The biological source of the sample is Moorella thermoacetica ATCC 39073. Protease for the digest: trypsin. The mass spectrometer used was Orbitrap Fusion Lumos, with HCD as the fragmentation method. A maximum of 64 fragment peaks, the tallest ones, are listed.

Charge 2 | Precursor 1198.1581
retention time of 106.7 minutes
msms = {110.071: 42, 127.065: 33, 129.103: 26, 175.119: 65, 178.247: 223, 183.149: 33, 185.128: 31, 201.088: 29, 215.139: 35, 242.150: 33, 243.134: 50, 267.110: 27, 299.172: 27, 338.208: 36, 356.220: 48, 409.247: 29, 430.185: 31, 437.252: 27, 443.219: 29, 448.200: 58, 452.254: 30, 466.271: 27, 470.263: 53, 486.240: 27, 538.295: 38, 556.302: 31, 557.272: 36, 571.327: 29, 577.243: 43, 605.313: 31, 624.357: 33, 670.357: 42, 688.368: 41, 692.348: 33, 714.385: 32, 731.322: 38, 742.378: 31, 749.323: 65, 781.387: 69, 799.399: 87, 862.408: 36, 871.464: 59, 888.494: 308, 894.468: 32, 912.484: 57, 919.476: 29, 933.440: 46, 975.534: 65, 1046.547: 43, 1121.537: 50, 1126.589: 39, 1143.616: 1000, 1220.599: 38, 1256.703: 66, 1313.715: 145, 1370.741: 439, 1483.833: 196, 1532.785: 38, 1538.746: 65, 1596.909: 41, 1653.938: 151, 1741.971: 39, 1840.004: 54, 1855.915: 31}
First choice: ELLAEWGLLGGIPASPPTGVVYR
Confidence in the match: 99%
Other contenders: none in contention
Modifications: none | Elemental formula: C112H175N27O31 | Bonds covered: 14 of 22 | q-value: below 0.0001 | Protein match: NUDIX hydrolase (Moth_0598, Q2RKW1) | Residues: 133-155 | Precursor neutral mass: 2394.302 Da
Assignments:
* 1143.62 = y11
* 1370.74 = y14
* 888.49 = y8
* 1483.83 = y15
* 1653.94 = y17
* 1313.72 = y13
* 799.40 = b7
* 781.39 = b7-H2O
* 1256.70 = y12
* 175.12 = y1
* 975.53 = y9
* 871.46 = y8-NH3
* 912.48 = b8
* 1840.00 = y18
* 243.13 = b2
* 356.22 = b3
* 1596.91 = y16
* 1126.59 = y11-NH3
* 538.30 = b5-H2O
* 338.21 = b3-H2O
* 215.14 = a2
* 894.47 = b8-H2O
* 714.39 = a6
* 556.30 = b5
* 742.38 = b6
* 185.13 = LA internal
* 452.25 = PPTGV internal
* 201.09 = AE internal
* 409.25 = b4-H2O
* 437.25 = y3
Further peaks fit a co-eluting peptide: FYHETAIAIQVSDNLSSEELK, 2+, precursor 1197.59. Ions: b3 448.20, b4 577.24, y5 605.31, y6 692.35, b6 749.32, b7 862.41, y8 919.48, y10 1121.54, y11 1220.60, y14 1532.79